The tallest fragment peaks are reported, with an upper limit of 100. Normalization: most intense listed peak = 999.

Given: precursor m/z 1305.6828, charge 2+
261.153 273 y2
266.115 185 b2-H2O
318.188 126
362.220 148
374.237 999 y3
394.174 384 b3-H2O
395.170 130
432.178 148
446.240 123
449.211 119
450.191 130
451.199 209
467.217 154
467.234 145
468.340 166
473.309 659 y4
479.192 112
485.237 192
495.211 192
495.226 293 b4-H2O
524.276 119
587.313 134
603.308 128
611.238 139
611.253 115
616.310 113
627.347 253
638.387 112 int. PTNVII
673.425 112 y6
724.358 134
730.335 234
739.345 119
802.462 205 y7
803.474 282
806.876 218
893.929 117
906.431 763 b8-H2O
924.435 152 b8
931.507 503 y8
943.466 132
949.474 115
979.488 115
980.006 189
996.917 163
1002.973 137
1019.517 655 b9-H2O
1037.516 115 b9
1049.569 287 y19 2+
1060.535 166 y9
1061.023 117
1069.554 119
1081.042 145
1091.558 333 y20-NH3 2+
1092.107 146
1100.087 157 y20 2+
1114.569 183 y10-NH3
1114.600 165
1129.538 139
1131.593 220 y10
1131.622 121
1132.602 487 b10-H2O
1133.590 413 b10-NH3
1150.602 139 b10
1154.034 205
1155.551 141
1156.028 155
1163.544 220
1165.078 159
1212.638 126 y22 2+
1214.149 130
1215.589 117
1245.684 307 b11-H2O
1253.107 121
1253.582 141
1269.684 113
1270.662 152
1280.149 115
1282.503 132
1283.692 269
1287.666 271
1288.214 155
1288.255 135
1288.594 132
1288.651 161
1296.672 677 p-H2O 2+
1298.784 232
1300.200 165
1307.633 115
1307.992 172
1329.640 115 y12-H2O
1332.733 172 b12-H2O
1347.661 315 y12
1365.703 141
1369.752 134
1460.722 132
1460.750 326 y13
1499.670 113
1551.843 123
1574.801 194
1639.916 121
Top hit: [+57.0215]-EPQTPTNVIILSEAEEESLVLNK 40%; alternatively E[+57.0215]PQTPTNVIILSEAEEESLVLNK 40%; alternatively none of these 20%

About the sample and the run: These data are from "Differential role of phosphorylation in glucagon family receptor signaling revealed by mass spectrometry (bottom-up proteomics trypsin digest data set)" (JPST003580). Sample organism: Homo sapiens. Sample conditions: strain: FreeStyle 293-F; material: cells; treatment: biotinylated GCGR antagonist; dose: 1 µM; time: 10 min. The sample was digested using trypsin.